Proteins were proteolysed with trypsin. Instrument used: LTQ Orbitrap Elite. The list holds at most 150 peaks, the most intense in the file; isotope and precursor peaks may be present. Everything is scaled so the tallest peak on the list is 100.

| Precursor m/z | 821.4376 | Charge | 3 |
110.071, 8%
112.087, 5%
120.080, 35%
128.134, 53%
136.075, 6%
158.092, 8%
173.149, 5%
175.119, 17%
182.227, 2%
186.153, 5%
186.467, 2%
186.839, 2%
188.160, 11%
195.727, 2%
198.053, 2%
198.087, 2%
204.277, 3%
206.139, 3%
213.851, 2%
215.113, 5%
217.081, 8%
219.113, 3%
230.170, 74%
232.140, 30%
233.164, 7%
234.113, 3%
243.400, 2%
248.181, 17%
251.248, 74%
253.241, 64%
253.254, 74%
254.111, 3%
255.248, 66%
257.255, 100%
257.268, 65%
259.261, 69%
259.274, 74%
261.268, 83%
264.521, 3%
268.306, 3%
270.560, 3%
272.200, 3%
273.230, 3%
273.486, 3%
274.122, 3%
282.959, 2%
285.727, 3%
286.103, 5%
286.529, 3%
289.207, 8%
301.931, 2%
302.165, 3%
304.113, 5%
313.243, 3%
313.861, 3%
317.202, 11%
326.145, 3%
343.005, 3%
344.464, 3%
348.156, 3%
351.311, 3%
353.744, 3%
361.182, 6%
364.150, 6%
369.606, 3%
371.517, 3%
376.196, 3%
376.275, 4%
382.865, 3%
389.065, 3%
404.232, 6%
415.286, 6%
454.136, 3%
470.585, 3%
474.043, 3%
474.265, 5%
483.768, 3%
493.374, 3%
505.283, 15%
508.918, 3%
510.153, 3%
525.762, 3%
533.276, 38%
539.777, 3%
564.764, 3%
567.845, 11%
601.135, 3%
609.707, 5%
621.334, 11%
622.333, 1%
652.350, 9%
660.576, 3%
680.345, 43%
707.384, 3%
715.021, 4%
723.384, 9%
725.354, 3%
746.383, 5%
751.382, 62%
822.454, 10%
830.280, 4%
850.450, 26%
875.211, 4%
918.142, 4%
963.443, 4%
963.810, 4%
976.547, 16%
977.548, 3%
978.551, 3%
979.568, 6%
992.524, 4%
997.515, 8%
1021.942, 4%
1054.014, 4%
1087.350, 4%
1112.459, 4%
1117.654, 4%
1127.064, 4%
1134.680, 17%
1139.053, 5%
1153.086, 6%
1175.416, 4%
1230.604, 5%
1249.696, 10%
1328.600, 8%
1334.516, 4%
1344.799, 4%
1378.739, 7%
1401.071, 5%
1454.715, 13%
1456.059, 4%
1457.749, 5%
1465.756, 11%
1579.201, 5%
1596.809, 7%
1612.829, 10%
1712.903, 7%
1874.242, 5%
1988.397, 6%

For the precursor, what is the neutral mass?
2461.291 Da. Working: subtract the proton mass 1.00728 from the m/z, then multiply by 3.

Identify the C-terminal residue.
The residue is arginine (R).

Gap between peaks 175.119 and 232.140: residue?
The spacing of 57.021 matches glycine (G), whose residue mass is 57.021.

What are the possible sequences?
(+229.16)-SSEFAVFSEDGK(+229.16)VFIEGR
ID confidence: 0.99

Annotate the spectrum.
y1 (175.119) | y2 (232.140) | y3 (361.182) | y4 (474.265) | y5 (621.334) | y8 (1134.680) | y8²⁺ (567.845) | y9 (1249.696) | y10 (1378.739) | y12 (1612.829) | b1 (317.202) | b2 (404.232) | b3 (533.276) | b4 (680.345) | b5 (751.382) | b6 (850.450) | b7 (997.515) | b10 (1328.600) | y1-NH3 (158.092) | y2-NH3 (215.113) | y5-H2O²⁺ (302.165) | y8-NH3 (1117.654) | a1 (289.207) | a3 (505.283) | a4 (652.350) | a5 (723.384) | a6 (822.454) | int. EFA (348.156) | int. SEF (364.150) | R-NH3 immonium (112.087) | F immonium (120.080) | cleaved tag (230.170) | tag reporter (128.134) | y5 isotope (622.333)

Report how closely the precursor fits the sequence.
Expected m/z 821.4371; deviation +0.6 ppm.

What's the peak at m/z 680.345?
That peak, m/z 680.345, is b4: the first 4 residues (SSEF), charge 1+.